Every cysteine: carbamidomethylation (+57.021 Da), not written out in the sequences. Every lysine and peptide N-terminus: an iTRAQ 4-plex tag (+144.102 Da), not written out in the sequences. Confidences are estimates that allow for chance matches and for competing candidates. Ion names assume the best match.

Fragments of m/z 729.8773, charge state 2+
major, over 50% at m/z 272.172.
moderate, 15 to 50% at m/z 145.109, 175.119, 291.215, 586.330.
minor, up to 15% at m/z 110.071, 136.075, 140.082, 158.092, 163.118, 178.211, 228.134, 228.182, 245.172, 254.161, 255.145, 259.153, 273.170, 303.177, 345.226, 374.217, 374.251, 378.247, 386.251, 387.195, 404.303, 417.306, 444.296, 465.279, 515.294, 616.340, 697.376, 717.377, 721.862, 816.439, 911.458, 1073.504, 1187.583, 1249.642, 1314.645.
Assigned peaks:
  175.119 y1
  272.172 y2
  387.195 y3
  1073.504 y9
  273.170 b1
  386.251 b2
  515.294 b3
  586.330 b4
  717.377 b5
  816.439 b6
  1187.583 b9
  158.092 y1-17
  254.161 y2-18
  255.145 y2-17
  245.172 a1
  228.134 VQ internal
  145.109 cleaved tag
Best candidate: QLEAMVQQDPR
Match confidence: confident
Modified residues: only the fixed ones
Calculated mass: 1457.7418 Da
Precursor mass error: -1.2 ppm
Bond coverage: 9 of 10
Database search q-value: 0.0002
From protein: Trafficking protein particle complex subunit 12 (Trappc12, Q8K2L8)
Species: Mus musculus
Precursor neutral mass: 1457.740 Da

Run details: The sample comes from Mus musculus. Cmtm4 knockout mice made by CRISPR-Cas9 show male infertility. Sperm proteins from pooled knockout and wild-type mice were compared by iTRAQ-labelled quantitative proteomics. The protease used was trypsin. Data were collected on Q Exactive.